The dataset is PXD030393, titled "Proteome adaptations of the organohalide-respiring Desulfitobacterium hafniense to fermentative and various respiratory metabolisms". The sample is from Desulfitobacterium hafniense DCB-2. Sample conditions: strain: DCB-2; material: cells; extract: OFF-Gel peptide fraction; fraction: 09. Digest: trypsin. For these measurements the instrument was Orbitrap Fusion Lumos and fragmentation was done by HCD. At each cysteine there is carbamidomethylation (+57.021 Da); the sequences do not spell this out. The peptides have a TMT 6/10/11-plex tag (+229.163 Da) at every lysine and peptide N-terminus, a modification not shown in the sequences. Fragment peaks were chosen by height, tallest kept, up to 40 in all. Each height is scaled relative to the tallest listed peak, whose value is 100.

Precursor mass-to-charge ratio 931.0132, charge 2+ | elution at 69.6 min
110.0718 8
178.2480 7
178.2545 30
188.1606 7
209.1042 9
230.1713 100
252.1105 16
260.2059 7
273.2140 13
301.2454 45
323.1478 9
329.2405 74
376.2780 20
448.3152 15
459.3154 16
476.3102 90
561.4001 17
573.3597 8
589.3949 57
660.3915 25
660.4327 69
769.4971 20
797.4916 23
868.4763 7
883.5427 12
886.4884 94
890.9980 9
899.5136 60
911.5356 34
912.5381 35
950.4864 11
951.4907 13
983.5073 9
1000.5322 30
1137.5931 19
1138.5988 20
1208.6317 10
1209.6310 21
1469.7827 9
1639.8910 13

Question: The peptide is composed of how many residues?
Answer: The peptide is 12 residues long.

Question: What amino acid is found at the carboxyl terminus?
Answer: K (lysine).

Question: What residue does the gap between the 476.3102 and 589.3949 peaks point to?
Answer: The gap equals 113.0847 and corresponds to leucine or isoleucine (L/I), which has a residue mass of 113.0841.

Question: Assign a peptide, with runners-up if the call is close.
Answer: VFIAHNPESNM(ox)K, probability 99%

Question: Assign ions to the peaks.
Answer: [(230.17, "tag ion"), (886.49, "y6-CH4SO"), (476.31, "b2"), (329.24, "b1"), (660.43, "b4"), (589.39, "b3"), (301.25, "a1"), (912.54, "b6 isotope"), (911.54, "b6"), (1000.53, "y7-CH4SO"), (660.39, "y4-CH4SO"), (797.49, "b5"), (769.50, "a5"), (376.28, "y1"), (1138.60, "y8-CH4SO isotope"), (1137.59, "y8-CH4SO"), (561.40, "a3"), (252.11, "int. HN"), (459.32, "y2-CH4SO"), (448.32, "a2"), (883.54, "a6"), (950.49, "y6"), (1208.63, "y9-CH4SO"), (323.15, "int. AHN"), (209.10, "int. AH"), (110.07, "imm(H)"), (573.36, "y3-CH4SO")]